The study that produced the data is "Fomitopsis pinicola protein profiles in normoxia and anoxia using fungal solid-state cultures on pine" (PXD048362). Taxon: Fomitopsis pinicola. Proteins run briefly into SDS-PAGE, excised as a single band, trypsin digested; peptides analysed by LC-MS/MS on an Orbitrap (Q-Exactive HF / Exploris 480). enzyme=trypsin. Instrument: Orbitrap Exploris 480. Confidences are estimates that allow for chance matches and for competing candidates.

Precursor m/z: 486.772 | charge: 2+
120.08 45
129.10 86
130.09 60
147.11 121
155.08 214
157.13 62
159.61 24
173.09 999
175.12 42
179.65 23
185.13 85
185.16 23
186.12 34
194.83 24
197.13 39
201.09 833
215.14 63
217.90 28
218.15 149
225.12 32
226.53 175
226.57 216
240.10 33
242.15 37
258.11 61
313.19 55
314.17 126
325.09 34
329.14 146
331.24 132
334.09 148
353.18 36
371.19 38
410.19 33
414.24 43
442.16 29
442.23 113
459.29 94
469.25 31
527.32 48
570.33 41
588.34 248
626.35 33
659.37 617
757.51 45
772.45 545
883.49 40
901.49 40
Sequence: AELAEQLAK
Confidence: confident
Modified residues: none
Elemental formula: C42H73N11O15
Calculated monoisotopic mass: 971.5288 Da
Intensity explained: 77%
Bond coverage: 8 of 8
From protein: 40S ribosomal protein S24 (FOMPIDRAFT_1114147, S8EGT4)
Position in protein: 42-50
Observed mass: 971.529 Da
Residues whose order the peaks leave open: none
What each peak is: y1-18 129.10 | y1-17 130.09 | y1 147.11 | int LA-28 157.13 | a2 173.09 | int LA 185.13 | b2 201.09 | y2 218.15 | int EQ-18 240.10 | int EQ 258.11 | int QLA 313.19 | b3 314.17 | int AEQ 329.14 | y3 331.24 | int EQL-18 353.18 | int EQL 371.19 | int LAEQ 442.23 | y4 459.29 | y5-18 570.33 | y5 588.34 | y6 659.37 | y7 772.45 | y8-18 883.49 | y8 901.49